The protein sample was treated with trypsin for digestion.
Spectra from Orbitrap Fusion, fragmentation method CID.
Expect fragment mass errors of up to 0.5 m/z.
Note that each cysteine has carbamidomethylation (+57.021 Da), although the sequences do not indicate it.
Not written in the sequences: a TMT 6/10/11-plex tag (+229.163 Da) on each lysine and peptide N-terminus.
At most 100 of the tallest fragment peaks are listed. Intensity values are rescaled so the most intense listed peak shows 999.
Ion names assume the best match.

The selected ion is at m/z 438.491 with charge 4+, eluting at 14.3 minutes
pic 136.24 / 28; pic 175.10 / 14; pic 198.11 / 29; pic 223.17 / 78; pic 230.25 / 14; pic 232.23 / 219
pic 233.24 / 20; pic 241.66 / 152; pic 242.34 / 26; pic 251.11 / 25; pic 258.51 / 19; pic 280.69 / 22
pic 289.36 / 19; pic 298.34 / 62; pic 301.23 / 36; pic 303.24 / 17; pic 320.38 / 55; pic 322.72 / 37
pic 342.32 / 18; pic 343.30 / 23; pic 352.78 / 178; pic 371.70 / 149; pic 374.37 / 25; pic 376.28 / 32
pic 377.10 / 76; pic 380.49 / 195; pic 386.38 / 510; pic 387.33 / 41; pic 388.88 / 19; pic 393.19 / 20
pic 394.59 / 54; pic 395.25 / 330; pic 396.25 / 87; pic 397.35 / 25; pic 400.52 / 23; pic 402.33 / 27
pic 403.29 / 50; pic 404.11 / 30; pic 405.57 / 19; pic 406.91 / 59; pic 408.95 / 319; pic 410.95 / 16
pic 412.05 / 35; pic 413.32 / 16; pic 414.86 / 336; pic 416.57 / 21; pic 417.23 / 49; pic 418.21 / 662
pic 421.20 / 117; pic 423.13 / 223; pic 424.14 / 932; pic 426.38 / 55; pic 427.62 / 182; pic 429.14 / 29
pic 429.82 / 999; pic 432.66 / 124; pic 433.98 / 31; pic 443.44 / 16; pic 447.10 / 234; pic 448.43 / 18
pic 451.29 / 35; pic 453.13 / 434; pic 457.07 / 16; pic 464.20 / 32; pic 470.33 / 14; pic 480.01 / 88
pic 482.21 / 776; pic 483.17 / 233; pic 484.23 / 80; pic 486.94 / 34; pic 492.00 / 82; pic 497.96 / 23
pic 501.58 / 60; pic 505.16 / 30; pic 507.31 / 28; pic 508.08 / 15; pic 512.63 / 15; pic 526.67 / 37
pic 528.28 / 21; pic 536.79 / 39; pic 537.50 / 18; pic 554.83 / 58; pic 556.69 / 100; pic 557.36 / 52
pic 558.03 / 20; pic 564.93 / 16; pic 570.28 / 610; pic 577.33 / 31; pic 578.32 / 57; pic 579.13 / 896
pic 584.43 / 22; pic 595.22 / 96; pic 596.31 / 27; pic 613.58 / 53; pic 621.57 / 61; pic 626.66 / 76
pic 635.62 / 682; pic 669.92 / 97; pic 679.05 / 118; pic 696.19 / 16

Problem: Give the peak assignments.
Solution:
| m/z | ion |
|---|---|
| 136.24 | imm. Y |
| 232.23 | y2 |
| 241.66 | y4^2+ |
| 352.78 | b7^3+ |
| 386.38 | b1 |
| 387.33 | b1 13C |
| 395.25 | y3 |
| 396.25 | y3 13C |
| 424.14 | b9^3+ |
| 453.13 | b10^3+ |
| 480.01 | b6^2+ |
| 482.21 | y4 |
| 483.17 | y4 13C |
| 579.13 | b8^2+ |
| 595.22 | y5 |
| 596.31 | y5 13C |
| 635.62 | b9^2+ |
| 669.92 | b10-H2O^2+ |
| 679.05 | b10^2+ |

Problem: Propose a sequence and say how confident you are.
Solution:
1. RRTEEGPTLSYGR - 99%

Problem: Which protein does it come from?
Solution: Matrin-3 (MATR3, P43243), residues 148 to 160.